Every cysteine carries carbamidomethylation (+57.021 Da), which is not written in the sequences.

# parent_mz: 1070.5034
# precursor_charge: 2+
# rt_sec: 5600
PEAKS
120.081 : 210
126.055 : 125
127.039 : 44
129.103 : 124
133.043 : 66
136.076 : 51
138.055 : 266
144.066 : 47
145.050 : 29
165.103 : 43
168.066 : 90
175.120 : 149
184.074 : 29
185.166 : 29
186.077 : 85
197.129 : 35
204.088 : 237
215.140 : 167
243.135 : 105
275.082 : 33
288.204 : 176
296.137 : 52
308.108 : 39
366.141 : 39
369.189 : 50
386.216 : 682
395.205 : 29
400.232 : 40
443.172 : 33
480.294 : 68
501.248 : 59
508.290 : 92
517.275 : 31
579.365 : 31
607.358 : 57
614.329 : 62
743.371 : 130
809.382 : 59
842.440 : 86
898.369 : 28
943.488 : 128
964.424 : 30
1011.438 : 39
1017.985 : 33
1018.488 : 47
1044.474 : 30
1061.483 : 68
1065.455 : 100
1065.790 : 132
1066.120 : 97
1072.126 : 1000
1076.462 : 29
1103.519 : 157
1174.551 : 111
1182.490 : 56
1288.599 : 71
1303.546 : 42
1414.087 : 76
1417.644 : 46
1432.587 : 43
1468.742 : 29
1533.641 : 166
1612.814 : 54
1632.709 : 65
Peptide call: LVTGHVTEEYSDYEGGDLR
Chance of being right: 99%
Other candidates: none
Modifications: none
Monoisotopic mass: 2138.9756 Da
Precursor error: +7.8 ppm
Matched intensity: 17%
Backbone bonds with an ion: 10 of 18
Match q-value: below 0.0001
Protein match: Sulfatase N-terminal domain-containing protein (A0A8R2LXW0)
Protein positions: 394-412
Organism: Bombyx mori
Precursor neutral mass: 2138.992 Da
Order not shown by the fragments: L1-V2, T3-H5, E9-Y10, S11-D12, Y13-E14, G15-D17
What each peak is:
136.076,immonium Y
175.120,y(1)
185.166,a(2)
288.204,y(2)
480.294,a(5)
508.290,b(5)
517.275,y(5)
579.365,a(6)
607.358,b(6)
809.382,y(7)
964.424,y(17)^2+
1011.438,y(9)
1303.546,y(11)
1432.587,y(12)
1533.641,y(13)
1632.709,y(14)
Apparently also in the isolation window: ELFCNGKPDCKDESDENACTVELDPNR/3 at m/z 1071.47, with b(2) 243.135, y(3) 386.216, y(5) 614.329, y(6) 743.371, y(7) 842.440, y(8) 943.488, b(9) 1061.483, y(9) 1103.519, y(10) 1174.551, y(11) 1288.599, y(12) 1417.644

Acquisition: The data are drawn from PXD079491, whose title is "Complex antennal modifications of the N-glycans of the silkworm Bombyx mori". The biological material was derived from Bombyx mori. Protein cleavage by trypsin. Tandem mass spectra were obtained on Q Exactive HF by means of HCD fragmentation.